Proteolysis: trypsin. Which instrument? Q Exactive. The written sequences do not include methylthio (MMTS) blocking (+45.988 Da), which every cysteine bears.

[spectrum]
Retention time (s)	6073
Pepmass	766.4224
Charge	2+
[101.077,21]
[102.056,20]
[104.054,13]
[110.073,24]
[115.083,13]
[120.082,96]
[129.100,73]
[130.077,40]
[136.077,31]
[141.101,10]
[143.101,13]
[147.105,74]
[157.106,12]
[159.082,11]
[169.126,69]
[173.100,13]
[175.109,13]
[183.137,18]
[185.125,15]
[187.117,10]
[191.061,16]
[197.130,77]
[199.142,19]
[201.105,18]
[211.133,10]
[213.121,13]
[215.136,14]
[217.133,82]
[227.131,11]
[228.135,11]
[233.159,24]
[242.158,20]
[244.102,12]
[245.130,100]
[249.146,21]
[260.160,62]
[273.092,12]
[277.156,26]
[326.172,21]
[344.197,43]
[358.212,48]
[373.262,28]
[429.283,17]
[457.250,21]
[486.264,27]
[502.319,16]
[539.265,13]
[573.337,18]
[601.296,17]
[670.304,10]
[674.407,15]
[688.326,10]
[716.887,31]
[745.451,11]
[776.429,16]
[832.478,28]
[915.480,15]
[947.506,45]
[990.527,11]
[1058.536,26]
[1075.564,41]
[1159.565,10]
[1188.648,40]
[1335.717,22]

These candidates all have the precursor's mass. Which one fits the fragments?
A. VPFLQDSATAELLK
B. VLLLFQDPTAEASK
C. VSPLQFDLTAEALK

The answer is A, VPFLQDSATAELLK.

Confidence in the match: 99%
Peaks accounted for:
102.056 → immonium E
120.082 → immonium F
197.130 → b2
344.197 → b3
358.212 → internal-PFL
502.319 → y4
601.296 → internal-PFLQD
674.407 → y6
688.326 → internal-PFLQDS
716.887 → y13 2+
745.451 → y7
832.478 → y8
947.506 → y9
1058.536 → y10-NH3
1075.564 → y10
1159.565 → b11
1188.648 → y11
1335.717 → y12